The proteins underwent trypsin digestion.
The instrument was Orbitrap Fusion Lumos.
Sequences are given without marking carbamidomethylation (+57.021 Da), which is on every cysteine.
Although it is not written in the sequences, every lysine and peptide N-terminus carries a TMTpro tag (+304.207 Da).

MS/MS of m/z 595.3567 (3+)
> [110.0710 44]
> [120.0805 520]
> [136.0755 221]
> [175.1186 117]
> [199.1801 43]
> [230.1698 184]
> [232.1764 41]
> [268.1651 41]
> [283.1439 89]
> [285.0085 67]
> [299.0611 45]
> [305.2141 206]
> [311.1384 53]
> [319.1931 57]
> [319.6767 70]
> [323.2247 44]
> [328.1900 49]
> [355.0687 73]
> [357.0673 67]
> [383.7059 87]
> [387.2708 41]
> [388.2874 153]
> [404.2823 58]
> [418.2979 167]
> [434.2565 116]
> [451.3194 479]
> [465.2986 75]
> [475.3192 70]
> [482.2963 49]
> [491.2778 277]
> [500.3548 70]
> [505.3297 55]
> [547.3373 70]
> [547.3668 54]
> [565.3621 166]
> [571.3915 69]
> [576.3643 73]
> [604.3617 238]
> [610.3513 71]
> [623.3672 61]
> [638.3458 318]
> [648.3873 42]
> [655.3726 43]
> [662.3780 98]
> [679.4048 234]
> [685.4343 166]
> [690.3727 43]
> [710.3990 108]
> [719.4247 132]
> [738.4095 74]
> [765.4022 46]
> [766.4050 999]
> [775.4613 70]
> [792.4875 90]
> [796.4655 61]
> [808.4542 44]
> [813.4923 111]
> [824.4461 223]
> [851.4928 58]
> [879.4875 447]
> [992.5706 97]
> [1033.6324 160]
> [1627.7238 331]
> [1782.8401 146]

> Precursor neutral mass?
The expression (m/z − 1.00728) × 3 evaluates to 1783.048 Da.

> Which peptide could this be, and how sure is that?
EGFQLLLNNK
ID confidence: 99%
Also possible: none

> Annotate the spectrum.
451.3194: y1 +K, 565.3621: y2 +N, 679.4048: y3 +N, 792.4875: y4 +L, 434.2565: b1 +E, 491.2778: b2 +G, 638.3458: b3 +F, 766.4050: b4 +Q, 879.4875: b5 +L, 992.5706: b6 +L, 662.3780: y3-NH3, 775.4613: y4-NH3, 610.3513: a3, 738.4095: a4, 851.4928: a5, 120.0805: imm(F), 305.2141: tag ion

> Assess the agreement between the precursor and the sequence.
Against the calculated m/z of 595.3569, the error is -0.4 ppm.

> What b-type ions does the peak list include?
b1, b2, b3, b4, b5 and b6.

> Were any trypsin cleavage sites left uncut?
The peptide contains none.